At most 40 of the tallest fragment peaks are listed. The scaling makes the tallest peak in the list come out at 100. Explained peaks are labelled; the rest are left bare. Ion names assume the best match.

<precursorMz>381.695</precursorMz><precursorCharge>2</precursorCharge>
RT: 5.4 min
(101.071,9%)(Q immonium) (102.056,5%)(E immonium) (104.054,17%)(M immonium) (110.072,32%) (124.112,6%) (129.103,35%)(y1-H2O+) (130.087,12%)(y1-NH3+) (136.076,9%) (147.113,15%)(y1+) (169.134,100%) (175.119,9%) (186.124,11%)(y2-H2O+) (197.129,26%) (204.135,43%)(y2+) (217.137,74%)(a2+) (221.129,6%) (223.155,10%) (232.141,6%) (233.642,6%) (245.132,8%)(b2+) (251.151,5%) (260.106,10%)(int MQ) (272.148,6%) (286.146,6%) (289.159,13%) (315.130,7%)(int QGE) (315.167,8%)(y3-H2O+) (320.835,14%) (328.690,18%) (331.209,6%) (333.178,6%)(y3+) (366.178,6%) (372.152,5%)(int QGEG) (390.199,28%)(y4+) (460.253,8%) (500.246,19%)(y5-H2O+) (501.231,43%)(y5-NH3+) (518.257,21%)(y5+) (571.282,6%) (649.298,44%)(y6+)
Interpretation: IMQGEGK - 99%
Modified residues: none; Elemental formula: C31H55N9O11S; Calculated mass: 761.3742 Da; Share of listed intensity explained: 58%; Measured neutral mass: 761.375 Da; Order not fixed by the main ion series: none

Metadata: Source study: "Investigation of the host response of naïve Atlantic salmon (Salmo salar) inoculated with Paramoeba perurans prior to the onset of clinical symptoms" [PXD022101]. Organism of origin: Salmo salar. The sample: material: blood serum. Peptides were generated by digestion with trypsin. Recorded with HCD fragmentation (instrument: Q Exactive).